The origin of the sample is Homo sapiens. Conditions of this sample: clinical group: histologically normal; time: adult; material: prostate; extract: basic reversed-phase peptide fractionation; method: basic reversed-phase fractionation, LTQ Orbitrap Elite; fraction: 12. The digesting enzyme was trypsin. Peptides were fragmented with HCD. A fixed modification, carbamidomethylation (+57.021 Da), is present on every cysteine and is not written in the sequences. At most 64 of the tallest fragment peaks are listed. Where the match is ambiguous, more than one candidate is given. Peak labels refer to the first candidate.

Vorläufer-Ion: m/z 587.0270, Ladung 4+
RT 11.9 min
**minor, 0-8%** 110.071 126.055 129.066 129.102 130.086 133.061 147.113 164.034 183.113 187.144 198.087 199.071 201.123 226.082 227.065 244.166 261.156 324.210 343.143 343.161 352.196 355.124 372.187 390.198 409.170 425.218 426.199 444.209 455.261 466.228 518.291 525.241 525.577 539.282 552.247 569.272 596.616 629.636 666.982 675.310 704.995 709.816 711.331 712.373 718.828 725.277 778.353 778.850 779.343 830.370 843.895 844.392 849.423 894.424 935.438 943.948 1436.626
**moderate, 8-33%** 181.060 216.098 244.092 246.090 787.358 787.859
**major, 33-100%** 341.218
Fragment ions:
147.113 y1 +K
261.156 y2 +N
390.198 y3 +E
518.291 y4 +K
712.373 y6 +GH
849.423 y7 +H
425.218 y7^2
675.310 y11^2
718.828 y12^2 +S
787.358 y13^2 +H
525.241 y13^3
843.895 y14^2 +I
894.424 y15^2 +T
596.616 y15^3
943.948 y16^2 +V
629.636 y16^3
216.098 b2 +SQ
129.102 y1-H2O
130.086 y1-NH3
372.187 y3-H2O
709.816 y12-H2O^2
778.353 y13-H2O^2
778.850 y13-NH3^2
935.438 y16-NH3^2
198.087 b2-H2O
199.071 b2-NH3
343.161 internal-N[Deamidated]QV
352.196 internal-TIH
444.209 internal-N[Deamidated]QVT
110.071 H immonium
525.577 y13^3 isotope
787.859 y13^2 isotope
844.392 y14^2 isotope
Possible identities:
1. SQN[Deamidated]QVTIHSQDQEHGHKENK [55%]
2. SQNQ[Deamidated]VTIHSQDQEHGHKENK [40%]
Too few site-determining ions to place the modification firmly.
Source protein: Semenogelin-2 (SEMG2, Q02383) | Residues: 326-345 | Species: Homo sapiens